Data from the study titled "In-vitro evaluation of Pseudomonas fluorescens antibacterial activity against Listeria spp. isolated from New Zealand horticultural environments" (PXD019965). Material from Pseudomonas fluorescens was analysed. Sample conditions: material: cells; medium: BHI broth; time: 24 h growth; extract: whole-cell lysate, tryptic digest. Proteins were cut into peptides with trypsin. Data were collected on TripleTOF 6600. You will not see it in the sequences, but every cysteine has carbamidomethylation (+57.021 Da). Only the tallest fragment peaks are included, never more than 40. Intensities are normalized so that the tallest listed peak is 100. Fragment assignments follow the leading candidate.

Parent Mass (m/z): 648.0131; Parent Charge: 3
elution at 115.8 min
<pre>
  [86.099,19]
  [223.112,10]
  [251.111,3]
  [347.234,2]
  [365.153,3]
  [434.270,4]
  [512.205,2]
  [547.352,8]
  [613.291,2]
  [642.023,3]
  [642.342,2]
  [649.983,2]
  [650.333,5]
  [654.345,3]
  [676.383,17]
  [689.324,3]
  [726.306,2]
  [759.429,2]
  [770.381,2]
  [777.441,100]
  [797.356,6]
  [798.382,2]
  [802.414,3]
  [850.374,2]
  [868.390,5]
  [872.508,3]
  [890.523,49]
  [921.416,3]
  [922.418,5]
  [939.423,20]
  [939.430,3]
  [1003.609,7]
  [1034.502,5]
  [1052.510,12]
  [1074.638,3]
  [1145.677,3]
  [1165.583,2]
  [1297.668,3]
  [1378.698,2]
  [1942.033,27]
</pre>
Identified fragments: 347.234 y(3)+ +TVK, 547.352 y(5)+ +LS, 676.383 y(6)+ +E, 777.441 y(7)+ +T, 890.523 y(8)+ +L, 1003.609 y(9)+ +L, 1074.638 y(10)+ +A, 1145.677 y(11)+ +A, 365.153 b(3)+ +SYN, 512.205 b(4)+ +F, 726.306 b(6)+ +VD, 797.356 b(7)+ +A, 868.390 b(8)+ +A, 939.423 b(9)+ +A, 1052.510 b(10)+ +L, 1165.583 b(11)+ +L, 759.429 y(7)-H2O+, 872.508 y(8)-H2O+, 850.374 b(8)-H2O+, 921.416 b(9)-H2O+, 1034.502 b(10)-H2O+, 223.112 a(2)+, 642.342 precursor-NH3+++, 1942.033 precursor+, 86.099 immonium L/I
Likeliest peptide: SYNFVDAAALLTELSTVK
Confidence in the match: 99%
PTMs: none
Calculated mass: 1941.0095 Da
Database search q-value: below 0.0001
Source protein: Large ribosomal subunit protein uL1 (rplA, A0A0D0TJ20)
Location: 20-37
Precursor neutral mass: 1941.017 Da
Residues the ladder does not order: S1-N3, V5-D6, L14-S15, T16-K18